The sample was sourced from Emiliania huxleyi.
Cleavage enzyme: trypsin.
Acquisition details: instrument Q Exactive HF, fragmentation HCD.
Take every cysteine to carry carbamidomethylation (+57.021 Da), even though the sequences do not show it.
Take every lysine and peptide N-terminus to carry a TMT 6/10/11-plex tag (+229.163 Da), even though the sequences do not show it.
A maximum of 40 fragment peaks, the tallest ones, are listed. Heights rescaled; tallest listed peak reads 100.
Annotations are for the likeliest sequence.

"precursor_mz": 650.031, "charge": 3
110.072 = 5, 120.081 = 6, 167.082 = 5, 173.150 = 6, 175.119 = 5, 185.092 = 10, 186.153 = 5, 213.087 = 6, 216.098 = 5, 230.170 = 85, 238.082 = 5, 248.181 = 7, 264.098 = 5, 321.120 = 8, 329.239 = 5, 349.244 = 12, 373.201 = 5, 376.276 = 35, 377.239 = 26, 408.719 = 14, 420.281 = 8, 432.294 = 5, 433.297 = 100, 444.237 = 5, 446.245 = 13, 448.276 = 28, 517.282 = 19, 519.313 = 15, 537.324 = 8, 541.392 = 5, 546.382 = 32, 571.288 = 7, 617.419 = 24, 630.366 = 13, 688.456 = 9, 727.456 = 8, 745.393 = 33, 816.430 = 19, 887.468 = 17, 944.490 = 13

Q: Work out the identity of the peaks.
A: y2 433.297, whole tag 230.170, y1 376.276, b5 745.393, y3 546.382, y4 617.419, b6 816.430, b3 517.282, b7 887.468, b8 944.490, b2 446.245, b4 630.366, y5 688.456, internal-NT 216.098

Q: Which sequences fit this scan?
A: TDALDAAGNTTAAIGK
How sure: 99%

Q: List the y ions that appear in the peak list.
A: y1, y2, y3, y4 and y5.

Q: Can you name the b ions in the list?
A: b2, b3, b4, b5, b6, b7 and b8.

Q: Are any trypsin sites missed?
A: No missed sites.

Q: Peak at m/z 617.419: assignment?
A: The annotation at m/z 617.419 is y4, which stands for the last 4 residues (AIGK), charge 1+.